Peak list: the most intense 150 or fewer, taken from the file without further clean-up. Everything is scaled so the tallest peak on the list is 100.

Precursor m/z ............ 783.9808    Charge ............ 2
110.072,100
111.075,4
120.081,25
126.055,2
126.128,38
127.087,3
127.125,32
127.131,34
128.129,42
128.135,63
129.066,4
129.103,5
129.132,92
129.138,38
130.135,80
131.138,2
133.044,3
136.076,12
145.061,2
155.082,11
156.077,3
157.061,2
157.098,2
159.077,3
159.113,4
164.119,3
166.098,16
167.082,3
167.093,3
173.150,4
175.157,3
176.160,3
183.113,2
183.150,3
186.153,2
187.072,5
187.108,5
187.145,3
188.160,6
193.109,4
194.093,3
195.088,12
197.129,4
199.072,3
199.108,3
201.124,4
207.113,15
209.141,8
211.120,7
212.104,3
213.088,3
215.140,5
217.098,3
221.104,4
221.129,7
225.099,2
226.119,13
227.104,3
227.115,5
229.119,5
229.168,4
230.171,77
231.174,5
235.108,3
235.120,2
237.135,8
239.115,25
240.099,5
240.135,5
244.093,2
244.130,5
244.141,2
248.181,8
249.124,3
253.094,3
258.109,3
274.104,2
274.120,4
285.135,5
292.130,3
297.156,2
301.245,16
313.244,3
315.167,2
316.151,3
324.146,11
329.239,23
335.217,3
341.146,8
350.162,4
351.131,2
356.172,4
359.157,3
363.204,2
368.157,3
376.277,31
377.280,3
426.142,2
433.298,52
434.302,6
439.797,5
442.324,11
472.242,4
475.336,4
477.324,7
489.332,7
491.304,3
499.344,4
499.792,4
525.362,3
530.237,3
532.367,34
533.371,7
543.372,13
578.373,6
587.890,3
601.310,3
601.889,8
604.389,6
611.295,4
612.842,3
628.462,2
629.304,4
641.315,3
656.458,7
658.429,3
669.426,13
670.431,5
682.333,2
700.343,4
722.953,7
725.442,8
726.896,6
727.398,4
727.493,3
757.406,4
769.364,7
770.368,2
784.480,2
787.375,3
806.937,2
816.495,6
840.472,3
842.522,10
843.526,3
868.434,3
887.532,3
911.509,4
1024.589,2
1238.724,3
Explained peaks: 120.081 -> Imm-F; 126.128 -> reporter; 127.125 -> reporter; 127.131 -> reporter; 128.129 -> reporter; 128.135 -> reporter; 129.132 -> reporter; 129.138 -> reporter; 130.135 -> reporter; 131.138 -> reporter; 230.171 -> whole tag; 231.174 -> whole tag iso1; 301.245 -> a1; 329.239 -> b1; 376.277 -> y1; 377.280 -> y1 iso1; 442.324 -> b2; 477.324 -> y2; 525.362 -> b3-H2O; 543.372 -> b3; 578.373 -> y3; 628.462 -> a4; 656.458 -> b4; 725.442 -> y4; 727.493 -> b5; 840.472 -> y5; 842.522 -> b6; 843.526 -> b6 iso1; 911.509 -> y6; 1024.589 -> y7; 1238.724 -> y9
Match: (tmt)-VLTLAN(deam)FTTK(tmt)
Estimated probability: 0.99
Alternative assignments: none
Mods: a TMT 6/10/11-plex tag on the N-terminus, deamidation on N6 and a TMT 6/10/11-plex tag on K10
Formula: C67[13C]8H125N13[15N]2O20
Precursor mass error: +2.3 ppm
Intensity explained: 49%
Cleavages seen: 9 of 9
Source protein: Thy-1 membrane glycoprotein (Thy1, P01831)
Protein positions: 89-98
Species: Mus musculus
Measured neutral mass: 1565.947 Da
Order not fixed by the main ion series: none

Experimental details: The sample was prepared from Mus musculus. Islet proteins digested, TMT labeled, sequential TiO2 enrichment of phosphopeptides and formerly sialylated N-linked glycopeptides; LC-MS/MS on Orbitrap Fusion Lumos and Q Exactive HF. Sample details: strain: C57BL/6J; material: pancreatic islets.